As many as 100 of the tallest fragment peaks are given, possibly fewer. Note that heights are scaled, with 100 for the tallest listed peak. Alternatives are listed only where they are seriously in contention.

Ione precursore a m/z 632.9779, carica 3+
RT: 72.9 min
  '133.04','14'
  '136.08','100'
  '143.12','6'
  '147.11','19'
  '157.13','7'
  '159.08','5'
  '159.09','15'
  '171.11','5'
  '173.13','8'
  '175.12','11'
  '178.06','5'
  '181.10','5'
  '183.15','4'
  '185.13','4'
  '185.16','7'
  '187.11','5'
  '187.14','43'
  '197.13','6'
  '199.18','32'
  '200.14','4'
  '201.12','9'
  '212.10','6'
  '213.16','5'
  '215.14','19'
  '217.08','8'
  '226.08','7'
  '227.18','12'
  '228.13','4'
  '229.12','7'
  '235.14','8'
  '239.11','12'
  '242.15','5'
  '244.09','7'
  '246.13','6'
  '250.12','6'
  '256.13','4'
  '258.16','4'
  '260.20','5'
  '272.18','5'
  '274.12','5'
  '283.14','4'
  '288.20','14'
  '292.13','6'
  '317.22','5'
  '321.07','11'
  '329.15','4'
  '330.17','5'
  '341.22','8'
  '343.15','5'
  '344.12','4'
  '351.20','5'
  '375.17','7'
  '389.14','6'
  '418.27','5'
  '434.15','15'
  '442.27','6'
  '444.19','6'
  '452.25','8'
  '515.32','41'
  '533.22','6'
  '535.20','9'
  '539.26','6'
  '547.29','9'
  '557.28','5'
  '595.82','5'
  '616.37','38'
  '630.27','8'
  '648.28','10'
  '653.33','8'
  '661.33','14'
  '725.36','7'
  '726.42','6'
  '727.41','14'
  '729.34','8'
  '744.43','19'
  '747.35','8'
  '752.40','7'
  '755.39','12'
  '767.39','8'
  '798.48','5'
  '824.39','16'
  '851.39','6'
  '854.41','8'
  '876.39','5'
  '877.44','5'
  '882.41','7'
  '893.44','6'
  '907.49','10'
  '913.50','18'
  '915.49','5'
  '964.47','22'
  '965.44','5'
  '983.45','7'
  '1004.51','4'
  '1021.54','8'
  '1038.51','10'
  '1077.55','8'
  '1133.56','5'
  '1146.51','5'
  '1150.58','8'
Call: TLC[+57.0215]C[+57.0215]LVENYQTPTGIK
Chance of being right: 99%
Elemental formula: C81H133N21O27S2
Calculated monoisotopic mass: 1895.9121 Da
Share of listed intensity explained: 54%
Bond coverage: 14 of 15
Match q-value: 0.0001
Protein match: serine--tRNA ligase (GL50803_00101501, A8B2X0)
Residues: 424-439
Interpreted peaks: 133.04 (imm C(cam)), 136.08 (imm Y), 143.12 (internal-GI-CO), 147.11 (y1+), 159.08 (internal-TG), 171.11 (internal-GI), 185.16 (internal-LV-CO), 187.14 (a2+), 197.13 (b2-H2O+), 201.12 (y4-NH3++), 213.16 (internal-LV), 215.14 (b2+), 226.08 (internal-EN-H2O), 229.12 (internal-VE), 244.09 (internal-EN), 246.13 (internal-LC[+57.0215]-CO), 256.13 (internal-PTG), 258.16 (y5++), 260.20 (y2+), 274.12 (internal-LC[+57.0215]), 292.13 (internal-YQ), 317.22 (y3+), 321.07 (internal-C[+57.0215]C[+57.0215]), 375.17 (b3+), 418.27 (y4+), 434.15 (internal-LC[+57.0215]C[+57.0215]), 515.32 (y5+), 533.22 (internal-C[+57.0215]C[+57.0215]LV), 535.20 (b4+), 616.37 (y6+), 630.27 (b5-H2O+), 648.28 (b5+), 726.42 (y7-H2O+), 727.41 (y7-NH3+), 729.34 (b6-H2O+), 744.43 (y7+), 747.35 (b6+), 876.39 (b7+), 907.49 (y8+), 1004.51 (y9-NH3+), 1021.54 (y9+), 1133.56 (y10-NH3+), 1150.58 (y10+)

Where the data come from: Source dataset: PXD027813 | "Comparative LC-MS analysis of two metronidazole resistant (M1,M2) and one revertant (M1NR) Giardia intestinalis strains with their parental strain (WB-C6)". The analysed material came from Giardia lamblia ATCC 50803. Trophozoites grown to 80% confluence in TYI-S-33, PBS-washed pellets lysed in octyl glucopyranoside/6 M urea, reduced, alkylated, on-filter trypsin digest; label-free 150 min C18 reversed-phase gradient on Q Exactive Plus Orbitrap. Conditions of this sample: material: trophozoite cells; medium: TYI-S-33; strain: WB-C6; genotype: parental, metronidazole sensitive. Digestion: trypsin. Note that the data were acquired on Q Exactive Plus with HCD fragmentation.